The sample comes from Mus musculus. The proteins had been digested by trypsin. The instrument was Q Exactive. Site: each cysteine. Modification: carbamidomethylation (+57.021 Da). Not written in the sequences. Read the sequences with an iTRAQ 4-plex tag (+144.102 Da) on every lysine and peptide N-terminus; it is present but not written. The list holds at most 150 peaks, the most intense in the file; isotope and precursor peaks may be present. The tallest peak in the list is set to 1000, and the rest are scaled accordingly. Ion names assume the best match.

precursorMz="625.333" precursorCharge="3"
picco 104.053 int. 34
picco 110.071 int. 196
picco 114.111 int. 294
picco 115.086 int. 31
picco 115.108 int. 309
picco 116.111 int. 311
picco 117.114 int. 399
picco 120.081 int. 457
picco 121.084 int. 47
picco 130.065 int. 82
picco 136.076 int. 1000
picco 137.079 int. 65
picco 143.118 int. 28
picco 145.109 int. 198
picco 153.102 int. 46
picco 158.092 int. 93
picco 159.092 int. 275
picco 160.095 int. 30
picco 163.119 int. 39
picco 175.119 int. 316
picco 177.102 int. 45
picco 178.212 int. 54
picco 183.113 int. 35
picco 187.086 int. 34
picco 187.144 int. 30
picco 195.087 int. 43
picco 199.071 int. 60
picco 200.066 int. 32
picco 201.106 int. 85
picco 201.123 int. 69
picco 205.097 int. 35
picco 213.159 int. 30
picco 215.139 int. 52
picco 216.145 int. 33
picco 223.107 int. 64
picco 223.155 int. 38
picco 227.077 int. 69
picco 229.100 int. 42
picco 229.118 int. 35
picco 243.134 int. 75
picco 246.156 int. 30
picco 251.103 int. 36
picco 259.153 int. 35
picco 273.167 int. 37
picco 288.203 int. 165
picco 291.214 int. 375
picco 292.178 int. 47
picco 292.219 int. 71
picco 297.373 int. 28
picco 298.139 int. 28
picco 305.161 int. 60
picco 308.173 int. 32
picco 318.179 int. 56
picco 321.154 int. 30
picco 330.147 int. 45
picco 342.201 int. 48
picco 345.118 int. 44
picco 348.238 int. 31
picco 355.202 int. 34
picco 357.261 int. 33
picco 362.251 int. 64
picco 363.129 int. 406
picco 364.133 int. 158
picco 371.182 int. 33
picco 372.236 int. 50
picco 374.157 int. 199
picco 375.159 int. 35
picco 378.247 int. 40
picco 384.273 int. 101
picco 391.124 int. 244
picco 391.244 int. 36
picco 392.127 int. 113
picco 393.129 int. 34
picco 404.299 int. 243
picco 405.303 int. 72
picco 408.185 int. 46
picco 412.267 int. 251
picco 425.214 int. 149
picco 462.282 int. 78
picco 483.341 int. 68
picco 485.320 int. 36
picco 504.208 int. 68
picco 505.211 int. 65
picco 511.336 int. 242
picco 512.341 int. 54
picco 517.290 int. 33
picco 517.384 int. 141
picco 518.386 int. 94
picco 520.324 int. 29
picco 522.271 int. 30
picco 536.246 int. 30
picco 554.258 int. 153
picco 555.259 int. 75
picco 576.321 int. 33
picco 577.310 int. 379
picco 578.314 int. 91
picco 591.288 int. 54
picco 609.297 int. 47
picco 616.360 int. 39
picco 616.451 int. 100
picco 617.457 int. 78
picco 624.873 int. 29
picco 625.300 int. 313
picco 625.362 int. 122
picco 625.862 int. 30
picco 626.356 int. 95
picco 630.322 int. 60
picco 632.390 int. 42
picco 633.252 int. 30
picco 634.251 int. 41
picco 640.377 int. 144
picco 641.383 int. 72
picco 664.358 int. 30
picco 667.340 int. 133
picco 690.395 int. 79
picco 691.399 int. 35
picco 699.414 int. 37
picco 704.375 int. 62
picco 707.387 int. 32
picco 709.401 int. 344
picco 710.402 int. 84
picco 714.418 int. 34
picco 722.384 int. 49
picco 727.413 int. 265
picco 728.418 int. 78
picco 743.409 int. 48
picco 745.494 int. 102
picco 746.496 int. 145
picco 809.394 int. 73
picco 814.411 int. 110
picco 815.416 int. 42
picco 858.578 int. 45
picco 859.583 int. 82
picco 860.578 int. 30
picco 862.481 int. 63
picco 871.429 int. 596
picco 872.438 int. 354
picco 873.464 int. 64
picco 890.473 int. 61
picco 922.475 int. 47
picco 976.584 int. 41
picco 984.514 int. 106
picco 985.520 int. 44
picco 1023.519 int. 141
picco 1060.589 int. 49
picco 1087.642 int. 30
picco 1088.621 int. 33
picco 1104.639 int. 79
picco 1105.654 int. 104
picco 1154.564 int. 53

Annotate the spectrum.
reporter ion 114.111; reporter ion 115.108; reporter ion 116.111; reporter ion 117.114; F immonium 120.081; F immonium isotope 121.084; Y immonium 136.076; Y immonium isotope 137.079; cleaved tag 145.109; y1-NH3 158.092; y1 175.119; GF-CO internal 177.102; VE-CO internal 201.123; GF internal 205.097; IV internal 213.159; IE-CO internal 215.139; SY-CO internal 223.107; VE internal 229.118; IE internal 243.134; SY internal 251.103; IGF internal 318.179; y2-NH3 321.154; IVE internal 342.201; a3 384.273; y3-NH3 408.185; b3 412.267; y3 425.214; a4 483.341; b4 511.336; b4 isotope 512.341; y4-H2O 536.246; y4 554.258; y4 isotope 555.259; y10-NH3++ 609.297; b5 640.377; b5 isotope 641.383; y5 667.340; a6 699.414; b6-H2O 709.401; b6-H2O isotope 710.402; b6 727.413; b6 isotope 728.418; y6 814.411; y6 isotope 815.416; a7 862.481; y7 871.429; y7 isotope 872.438; b7 890.473; y8 984.514; y8 isotope 985.520

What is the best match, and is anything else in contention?
1) GPIVESYIGFIESYR (99%)

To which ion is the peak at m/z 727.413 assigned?
Ion b6 is the peak at m/z 727.413: the first 6 residues (GPIVES), charge 1+.

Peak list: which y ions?
y1, y3, y4, y5, y6, y7 and y8.

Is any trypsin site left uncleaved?
None were missed.

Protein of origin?
Dipeptidyl peptidase 3 (Dpp3, Q99KK7), residues 305 to 319 (other genes whose proteins hold it: 1).